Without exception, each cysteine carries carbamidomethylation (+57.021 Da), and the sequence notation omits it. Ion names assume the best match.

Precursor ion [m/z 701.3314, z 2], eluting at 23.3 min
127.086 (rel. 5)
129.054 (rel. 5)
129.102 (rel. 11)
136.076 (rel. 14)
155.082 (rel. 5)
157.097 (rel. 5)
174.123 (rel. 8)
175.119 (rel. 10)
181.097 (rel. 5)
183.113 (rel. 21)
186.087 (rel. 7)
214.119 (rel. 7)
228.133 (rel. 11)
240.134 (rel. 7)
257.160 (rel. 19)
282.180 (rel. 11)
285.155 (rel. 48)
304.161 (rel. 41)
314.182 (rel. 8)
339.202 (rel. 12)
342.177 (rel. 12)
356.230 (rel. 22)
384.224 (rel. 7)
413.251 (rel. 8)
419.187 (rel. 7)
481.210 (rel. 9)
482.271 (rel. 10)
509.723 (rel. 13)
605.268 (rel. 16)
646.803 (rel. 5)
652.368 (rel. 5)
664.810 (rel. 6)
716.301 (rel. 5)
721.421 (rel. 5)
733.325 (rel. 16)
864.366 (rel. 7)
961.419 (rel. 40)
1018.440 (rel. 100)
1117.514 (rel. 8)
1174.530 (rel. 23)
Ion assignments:
175.119 → y1
304.161 → y2
419.187 → y3
605.268 → y4
733.325 → y5
864.366 → y6
961.419 → y7
481.210 → y7^2
1018.440 → y8
509.723 → y8^2
1117.514 → y9
1174.530 → y10
228.133 → b3
285.155 → b4
384.224 → b5
716.301 → y5-NH3
257.160 → a4
356.230 → a5
127.086 → GP-CO internal
129.102 → VG-CO internal
155.082 → GP internal
157.097 → VG internal
214.119 → GVG internal
Sequences that fit:
  GAVGVGPMQWDER (confident, 99%)
Modifications: none
Molecular formula: C60H92N18O19S
Share of listed intensity explained: 75%
Backbone bonds with an ion: 10 of 12
Order not fixed by the main ion series: G1-V3

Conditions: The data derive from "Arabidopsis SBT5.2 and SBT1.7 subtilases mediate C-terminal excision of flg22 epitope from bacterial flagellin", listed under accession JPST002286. Digestion: trypsin. For these measurements the instrument was Q Exactive and fragmentation was done by HCD.